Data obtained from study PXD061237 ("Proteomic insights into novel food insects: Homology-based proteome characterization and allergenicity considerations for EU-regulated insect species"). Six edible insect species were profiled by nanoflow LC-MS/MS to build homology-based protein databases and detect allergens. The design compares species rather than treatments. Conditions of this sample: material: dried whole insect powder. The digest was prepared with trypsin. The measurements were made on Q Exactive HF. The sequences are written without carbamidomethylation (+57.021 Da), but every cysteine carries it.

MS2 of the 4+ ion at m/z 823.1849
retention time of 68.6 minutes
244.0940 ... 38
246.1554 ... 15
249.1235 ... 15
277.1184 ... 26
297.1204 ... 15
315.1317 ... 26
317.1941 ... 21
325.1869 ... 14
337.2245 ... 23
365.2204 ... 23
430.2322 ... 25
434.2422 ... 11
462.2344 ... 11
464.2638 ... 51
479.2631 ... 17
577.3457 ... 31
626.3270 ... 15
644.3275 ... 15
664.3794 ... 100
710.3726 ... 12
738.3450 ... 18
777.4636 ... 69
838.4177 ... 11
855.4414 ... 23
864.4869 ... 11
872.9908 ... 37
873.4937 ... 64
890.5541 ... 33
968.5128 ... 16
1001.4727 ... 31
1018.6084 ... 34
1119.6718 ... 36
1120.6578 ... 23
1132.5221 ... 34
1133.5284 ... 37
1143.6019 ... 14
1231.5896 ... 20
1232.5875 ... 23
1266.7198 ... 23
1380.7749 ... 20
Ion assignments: y6+ 664.38 | y7+ 777.46 | y16++ iso1 873.49 | y4+ 464.26 | int(NE) 244.09 | b10+ iso1 1133.53 | y16++ 872.99 | y10+ 1119.67 | b10+ 1132.52 | y9+ 1018.61 | y8+ 890.55 | y5+ 577.35 | b9+ 1001.47 | int(NEA) 315.13 | y11+ 1266.72 | int(PGPI) 365.22 | b11+ iso1 1232.59 | y3+ 317.19 | b11+ 1231.59 | y12+ 1380.77 | int(PGPIN) 479.26 | y26+++ 968.51 | int(FT) 249.12 | b6+ 644.33 | int(PGPINF) 626.33 | y2+ 246.16 | int(NEA-H2O) 297.12 | int(PIN) 325.19 | y16-NH3++ 864.49
ID: LASDKELDEMVNEAPGPINFTQLLSLFAAR, 99%
Formula: C146H233N37O47S
Error: +12.3 ppm
Cleavages seen: 17 of 29
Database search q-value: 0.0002
Protein: Myosin regulatory light chain (A0A9E7YWL6)
Observed mass: 3288.710 Da
Stretches of unproven order: L1-D4, K5-E6, L7-E9, N12-A14, P15-I18, A29-R30